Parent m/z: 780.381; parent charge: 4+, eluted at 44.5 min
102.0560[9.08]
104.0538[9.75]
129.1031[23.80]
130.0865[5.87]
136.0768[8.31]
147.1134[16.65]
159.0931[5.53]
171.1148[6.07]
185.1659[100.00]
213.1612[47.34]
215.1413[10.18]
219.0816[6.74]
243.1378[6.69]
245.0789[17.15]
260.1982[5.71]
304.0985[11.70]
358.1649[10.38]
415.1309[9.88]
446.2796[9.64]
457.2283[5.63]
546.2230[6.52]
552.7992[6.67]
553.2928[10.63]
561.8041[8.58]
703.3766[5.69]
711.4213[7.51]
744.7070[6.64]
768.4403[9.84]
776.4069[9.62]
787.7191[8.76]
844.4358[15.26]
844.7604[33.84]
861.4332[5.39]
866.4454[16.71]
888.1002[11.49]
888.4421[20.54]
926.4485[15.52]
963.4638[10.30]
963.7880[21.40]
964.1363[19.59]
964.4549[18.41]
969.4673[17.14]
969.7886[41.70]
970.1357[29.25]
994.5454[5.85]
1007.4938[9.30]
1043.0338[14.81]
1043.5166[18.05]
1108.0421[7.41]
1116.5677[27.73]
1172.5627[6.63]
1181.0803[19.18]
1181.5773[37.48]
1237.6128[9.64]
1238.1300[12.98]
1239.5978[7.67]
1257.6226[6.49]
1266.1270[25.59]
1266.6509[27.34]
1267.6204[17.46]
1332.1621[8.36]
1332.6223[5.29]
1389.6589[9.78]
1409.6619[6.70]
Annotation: Imm-E (102.0560), Imm-M (104.0538), y1-H2O (129.1031), y1-NH3 (130.0865), Imm-Y (136.0768), y1 (147.1134), Imm-W (159.0931), internal-GL (171.1148), a2 (185.1659), b2 (213.1612), internal-LE-CO (215.1413), internal-LE (243.1378), internal-ED (245.0789), y2 (260.1982), internal-DMG (304.0985), internal-LED (358.1649), y3 (446.2796), b4 (457.2283), y8-H2O++ (552.7992), y8-NH3++ (553.2928), y8++ (561.8041), y5 (703.3766), y17+++ (744.7070), y18+++ (787.7191), y20+++ (844.4358), y6 (866.4454), y21+++ (888.1002), y21+++ 13C (888.4421), y22+++ (926.4485), y23+++ (969.4673), y7 (994.5454), y16++ (1043.0338), y17-NH3++ (1108.0421), y17++ (1116.5677), y18-NH3++ (1172.5627), y18++ (1181.0803), y18++ 13C (1181.5773), y9 (1237.6128), y20-NH3++ (1257.6226), y20++ (1266.1270)
Best candidate: VLEDMGLEFGMRIENFDQKYQEWLK - 90%
Formula: C141H212N34O42S2 | Cleavages seen: 15 of 24 | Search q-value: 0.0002 | From protein: DNA-directed RNA polymerase subunit alpha (rpoA, A0A4P6HMG9) | Position in protein: 316-340 | Order not fixed by the main ion series: V1-L2, G6-L7, G10-F16, Q21-E22

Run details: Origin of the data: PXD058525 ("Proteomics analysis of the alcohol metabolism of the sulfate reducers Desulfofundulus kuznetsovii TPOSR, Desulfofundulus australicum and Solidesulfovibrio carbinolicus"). The sample: material: cells; genotype: wild type; treatment: electron donor: ethanol; dose: 20 mM; medium: sulfate basal medium with cobalt and vitamin B12; time: mid-exponential phase. Peptides were produced with trypsin as the protease. Data were collected with HCD fragmentation on Orbitrap Exploris 480.